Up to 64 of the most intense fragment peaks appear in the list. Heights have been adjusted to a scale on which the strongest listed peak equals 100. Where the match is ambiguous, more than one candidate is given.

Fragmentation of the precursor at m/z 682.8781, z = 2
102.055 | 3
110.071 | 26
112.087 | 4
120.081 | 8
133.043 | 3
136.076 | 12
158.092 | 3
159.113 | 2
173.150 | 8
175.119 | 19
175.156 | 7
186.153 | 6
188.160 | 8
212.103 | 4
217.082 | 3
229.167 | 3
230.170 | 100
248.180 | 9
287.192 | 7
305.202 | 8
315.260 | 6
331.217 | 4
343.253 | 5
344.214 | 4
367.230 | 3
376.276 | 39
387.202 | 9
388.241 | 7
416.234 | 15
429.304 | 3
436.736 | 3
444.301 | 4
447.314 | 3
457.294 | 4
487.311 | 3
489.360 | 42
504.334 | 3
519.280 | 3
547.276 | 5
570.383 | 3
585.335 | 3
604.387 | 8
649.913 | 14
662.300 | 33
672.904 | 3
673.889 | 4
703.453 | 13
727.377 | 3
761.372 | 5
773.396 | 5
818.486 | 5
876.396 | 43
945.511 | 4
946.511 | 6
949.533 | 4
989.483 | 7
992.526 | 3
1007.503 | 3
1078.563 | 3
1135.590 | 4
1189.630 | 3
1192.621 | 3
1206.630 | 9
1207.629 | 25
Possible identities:
1) (tmt)-GEMDVDIK(tmt), 0.99
Formula: C53[13C]8H103N11[15N]2O19S; Mass error: -0.5 ppm; Matched intensity: 55%; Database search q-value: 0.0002; Protein: Vitamin K-dependent protein C (PROC, Q28278); Residues: 275-282; Protein's organism: Canis lupus; Precursor neutral mass: 1363.742 Da
Marked peaks:
102.055 | 3 = immonium E
110.071 | 26 = ?
112.087 | 4 = ?
120.081 | 8 = ?
133.043 | 3 = ?
136.076 | 12 = ?
158.092 | 3 = ?
159.113 | 2 = ?
173.150 | 8 = ?
175.119 | 19 = ?
175.156 | 7 = ?
186.153 | 6 = ?
188.160 | 8 = ?
212.103 | 4 = ?
217.082 | 3 = ?
229.167 | 3 = ?
230.170 | 100 = intact tag
248.180 | 9 = ?
287.192 | 7 = b1
305.202 | 8 = ?
315.260 | 6 = ?
331.217 | 4 = ?
343.253 | 5 = ?
344.214 | 4 = ?
367.230 | 3 = ?
376.276 | 39 = y1
387.202 | 9 = ?
388.241 | 7 = a2
416.234 | 15 = b2
429.304 | 3 = ?
436.736 | 3 = ?
444.301 | 4 = ?
447.314 | 3 = ?
457.294 | 4 = ?
487.311 | 3 = ?
489.360 | 42 = y2
504.334 | 3 = ?
519.280 | 3 = a3
547.276 | 5 = b3
570.383 | 3 = ?
585.335 | 3 = ?
604.387 | 8 = y3
649.913 | 14 = ?
662.300 | 33 = b4
672.904 | 3 = ?
673.889 | 4 = ?
703.453 | 13 = y4
727.377 | 3 = ?
761.372 | 5 = b5
773.396 | 5 = ?
818.486 | 5 = y5
876.396 | 43 = b6
945.511 | 4 = ?
946.511 | 6 = ?
949.533 | 4 = y6
989.483 | 7 = b7
992.526 | 3 = ?
1007.503 | 3 = ?
1078.563 | 3 = y7
1135.590 | 4 = ?
1189.630 | 3 = ?
1192.621 | 3 = ?
1206.630 | 9 = ?
1207.629 | 25 = ?

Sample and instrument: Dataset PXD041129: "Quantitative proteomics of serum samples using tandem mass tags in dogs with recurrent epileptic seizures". The sample under study is from Canis lupus. Recorded for this sample: material: serum. Protease: trypsin. The mass spectrometer used for acquisition was Q Exactive.